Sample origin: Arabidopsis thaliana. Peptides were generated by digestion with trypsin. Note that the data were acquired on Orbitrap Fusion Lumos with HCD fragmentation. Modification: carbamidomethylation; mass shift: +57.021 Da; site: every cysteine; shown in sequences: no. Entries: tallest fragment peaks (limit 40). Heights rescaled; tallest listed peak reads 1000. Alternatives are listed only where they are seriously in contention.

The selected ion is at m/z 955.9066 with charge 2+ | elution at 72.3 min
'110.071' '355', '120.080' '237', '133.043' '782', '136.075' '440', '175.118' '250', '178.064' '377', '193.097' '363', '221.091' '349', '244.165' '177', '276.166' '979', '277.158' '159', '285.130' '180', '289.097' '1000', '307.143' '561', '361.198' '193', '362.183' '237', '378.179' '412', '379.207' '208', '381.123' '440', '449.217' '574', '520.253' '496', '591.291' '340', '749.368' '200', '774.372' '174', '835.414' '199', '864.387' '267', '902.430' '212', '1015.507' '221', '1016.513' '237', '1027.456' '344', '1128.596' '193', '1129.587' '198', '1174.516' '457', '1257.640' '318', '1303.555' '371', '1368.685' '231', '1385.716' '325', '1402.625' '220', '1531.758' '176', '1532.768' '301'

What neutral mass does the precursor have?
By the relation M = (m/z − 1.00728) × 2, M is 1909.799 Da.

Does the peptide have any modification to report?
No, none to report.

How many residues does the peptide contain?
It has 17 residues.

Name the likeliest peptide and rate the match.
GYCQVEFYDSAAAAACK
P(correct): 0.99

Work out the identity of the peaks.
120.080: imm(F), 133.043: imm(C(cam)), 136.075: imm(Y), 193.097: a2, 221.091: b2, 289.097: CQ internal, 307.143: y2, 378.179: y3, 381.123: b3, 449.217: y4, 520.253: y5, 591.291: y6, 864.387: y9, 1027.456: y10, 1174.516: y11, 1303.555: y12, 1402.625: y13

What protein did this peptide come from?
(thale cress) hypothetical protein (At1g13190, A0A178WEB9), residues 244 to 260.

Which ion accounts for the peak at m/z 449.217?
The peak at m/z 449.217 belongs to y4, i.e. the last 4 residues (AACK), charge 1+.

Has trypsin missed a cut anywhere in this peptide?
Count: 0.